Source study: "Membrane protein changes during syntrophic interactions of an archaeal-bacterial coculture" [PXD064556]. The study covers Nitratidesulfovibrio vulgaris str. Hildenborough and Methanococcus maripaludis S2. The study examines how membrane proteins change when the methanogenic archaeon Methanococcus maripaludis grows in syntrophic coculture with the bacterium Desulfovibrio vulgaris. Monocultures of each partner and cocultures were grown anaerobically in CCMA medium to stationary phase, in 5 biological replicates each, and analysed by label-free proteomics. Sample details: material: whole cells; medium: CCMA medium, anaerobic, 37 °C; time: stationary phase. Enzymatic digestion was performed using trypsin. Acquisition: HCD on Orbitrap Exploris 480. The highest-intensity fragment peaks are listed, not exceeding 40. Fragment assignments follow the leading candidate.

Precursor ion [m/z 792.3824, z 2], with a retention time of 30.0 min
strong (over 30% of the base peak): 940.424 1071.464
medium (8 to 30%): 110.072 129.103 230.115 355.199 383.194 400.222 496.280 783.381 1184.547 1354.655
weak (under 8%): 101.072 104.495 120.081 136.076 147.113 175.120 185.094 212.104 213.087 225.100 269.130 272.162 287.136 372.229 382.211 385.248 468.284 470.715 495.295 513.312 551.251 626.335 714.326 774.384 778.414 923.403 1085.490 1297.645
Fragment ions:
175.120  y1
714.326  y6
940.424  y8
470.715  y8 2+
1071.464  y9
1184.547  y10
1297.645  y11
1354.655  y12
230.115  b2
287.136  b3
400.222  b4
923.403  y8-NH3
212.104  b2-H2O
213.087  b2-NH3
382.211  b4-H2O
383.194  b4-NH3
495.295  b5-H2O
496.280  b5-NH3
626.335  b6-H2O
101.072  a1
372.229  a4
783.381  p-H2O 2+
272.162  int TGL
385.248  int TGLL
136.076  immonium Y
Candidates, best first: {"QTGLLMPEYGMSTR": "99%"}
PTMs: none | Molecular formula: C67H110N18O22S2 | Calculated mass: 1582.7483 Da | Species: Nitratidesulfovibrio vulgaris | Measured neutral mass: 1582.750 Da | Residues the ladder does not order: Q1-T2, P7-E8, Y9-T13